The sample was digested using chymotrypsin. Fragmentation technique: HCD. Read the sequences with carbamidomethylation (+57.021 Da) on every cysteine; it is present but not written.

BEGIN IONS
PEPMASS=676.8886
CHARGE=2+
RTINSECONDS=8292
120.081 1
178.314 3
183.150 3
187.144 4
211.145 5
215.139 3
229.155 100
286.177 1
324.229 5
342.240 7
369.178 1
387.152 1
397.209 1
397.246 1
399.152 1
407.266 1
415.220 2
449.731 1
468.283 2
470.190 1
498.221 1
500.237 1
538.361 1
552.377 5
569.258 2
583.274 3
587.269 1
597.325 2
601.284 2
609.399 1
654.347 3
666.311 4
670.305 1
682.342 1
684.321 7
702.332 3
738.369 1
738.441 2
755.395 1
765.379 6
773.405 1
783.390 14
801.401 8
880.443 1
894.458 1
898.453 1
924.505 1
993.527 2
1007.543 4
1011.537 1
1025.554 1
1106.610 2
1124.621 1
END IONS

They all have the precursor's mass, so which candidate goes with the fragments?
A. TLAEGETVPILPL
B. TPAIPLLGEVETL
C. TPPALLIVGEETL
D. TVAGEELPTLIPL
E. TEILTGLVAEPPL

A, i.e. TLAEGETVPILPL.

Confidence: 0.99
Peak identities: a2 = 187.144; y2-18 = 211.145; b2 = 215.139; y2 = 229.155; b3 = 286.177; y3-18 = 324.229; y3 = 342.240; int. AEGE = 387.152; b4-18 = 397.209; b4 = 415.220; y5 = 552.377; b6-18 = 583.274; b6 = 601.284; b7-18 = 684.321; b7 = 702.332; a8 = 773.405; b8-18 = 783.390; b8 = 801.401; b9-18 = 880.443; b9 = 898.453; b10-18 = 993.527; b10 = 1011.537; b11-18 = 1106.610; b11 = 1124.621